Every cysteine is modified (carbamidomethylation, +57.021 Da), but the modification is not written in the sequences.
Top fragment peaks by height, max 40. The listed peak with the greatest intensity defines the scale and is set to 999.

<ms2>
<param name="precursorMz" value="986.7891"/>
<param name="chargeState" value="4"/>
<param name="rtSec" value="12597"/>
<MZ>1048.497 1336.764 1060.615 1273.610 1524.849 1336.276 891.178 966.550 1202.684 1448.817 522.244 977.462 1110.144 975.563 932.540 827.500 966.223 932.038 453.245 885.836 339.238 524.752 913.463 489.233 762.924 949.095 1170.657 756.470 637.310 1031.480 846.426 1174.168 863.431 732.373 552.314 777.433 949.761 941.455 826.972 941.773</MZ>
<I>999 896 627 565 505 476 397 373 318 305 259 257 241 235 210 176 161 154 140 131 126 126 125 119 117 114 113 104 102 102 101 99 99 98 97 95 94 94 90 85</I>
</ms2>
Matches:
1. AQHGQPLNMAPQPGLGQVGISPLKPGTVSQQALQNLLR	90%
Mods: none; Precursor error: +1.5 ppm; Intensity explained: 84%; Backbone bonds with an ion: 18 of 37; From protein: Histone acetyltransferase p300 (EP300, Q09472); Taxon: Homo sapiens; Residues whose order the peaks leave open: A1-Q5, P6-L7, P11-Q12, P13-L15, P22-L23, P25-V28, S29-Q31, L33-R38
Ion assignments:
756.47 → y6
827.50 → y7
1170.66 → y10
1524.85 → y14
762.92 → y14 2+
826.97 → y15 2+
932.04 → y17 2+
975.56 → y18 2+
1060.62 → y20 2+
1110.14 → y21 2+
1174.17 → y22 2+
1202.68 → y23 2+
1336.28 → y26 2+
891.18 → y26 3+
1448.82 → y28 2+
966.22 → y28 3+
522.24 → b5
732.37 → b7
846.43 → b8
977.46 → b9
489.23 → b9 2+
1048.50 → b10
524.75 → b10 2+
1273.61 → b12
637.31 → b12 2+
863.43 → b17 2+
941.46 → b19 2+
966.55 → y18-H2O 2+
1031.48 → b10-NH3
339.24 → int PLK
453.25 → int QPLN
552.31 → int PGLGQV
932.54 → y17 2+ isotope

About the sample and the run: The origin of the sample is Homo sapiens. Sample conditions: material: peripheral blood mononuclear cell nuclear extract; treatment: none (nuclear proteome); extract: nuclear extract, FASP digest; method: label-free, SAX fractionation; fraction: SAX pH 4. For these spectra the fragmentation method was HCD.